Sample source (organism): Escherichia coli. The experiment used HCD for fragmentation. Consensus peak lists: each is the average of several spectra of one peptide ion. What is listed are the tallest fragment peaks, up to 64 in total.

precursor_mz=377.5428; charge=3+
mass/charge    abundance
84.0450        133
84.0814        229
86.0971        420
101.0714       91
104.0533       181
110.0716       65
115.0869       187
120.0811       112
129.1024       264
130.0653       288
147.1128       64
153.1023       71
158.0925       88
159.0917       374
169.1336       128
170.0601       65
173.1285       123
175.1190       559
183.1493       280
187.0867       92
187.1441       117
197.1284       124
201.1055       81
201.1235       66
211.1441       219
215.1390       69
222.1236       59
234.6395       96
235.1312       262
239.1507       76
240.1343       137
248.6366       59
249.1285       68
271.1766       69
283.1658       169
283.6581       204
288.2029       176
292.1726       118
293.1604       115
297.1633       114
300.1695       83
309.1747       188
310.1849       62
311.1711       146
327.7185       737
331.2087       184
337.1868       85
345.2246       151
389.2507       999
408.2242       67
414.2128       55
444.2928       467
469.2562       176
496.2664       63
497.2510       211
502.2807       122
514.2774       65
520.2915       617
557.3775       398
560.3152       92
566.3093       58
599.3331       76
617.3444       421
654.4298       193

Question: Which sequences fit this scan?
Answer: QKAWPMTLR [high]

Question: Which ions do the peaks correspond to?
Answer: 175.1190 y1, 288.2029 y2, 389.2507 y3, 520.2915 y4, 617.3444 y5, 309.1747 y5 2+, 514.2774 b4, 158.0925 y1-NH3, 271.1766 y2-NH3, 502.2807 y4-H2O, 599.3331 y5-H2O, 300.1695 y5-H2O 2+, 239.1507 b2-H2O, 240.1343 b2-NH3, 120.0811 b2-H2O 2+, 310.1849 b3-H2O, 311.1711 b3-NH3, 496.2664 b4-H2O, 497.2510 b4-NH3, 248.6366 b4-H2O 2+, 249.1285 b4-NH3 2+, 297.1633 b5-H2O 2+, 101.0714 a1, 187.1441 internal TL-CO, 197.1284 internal TL-H2O, 215.1390 internal TL, 84.0450 immonium Q-NH3, 84.0814 immonium K-NH3, 86.0971 immonium L/I, 104.0533 immonium M, 159.0917 immonium W

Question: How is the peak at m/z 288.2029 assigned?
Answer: m/z 288.2029 is due to y2, that is, the last 2 residues (LR), charge 1+.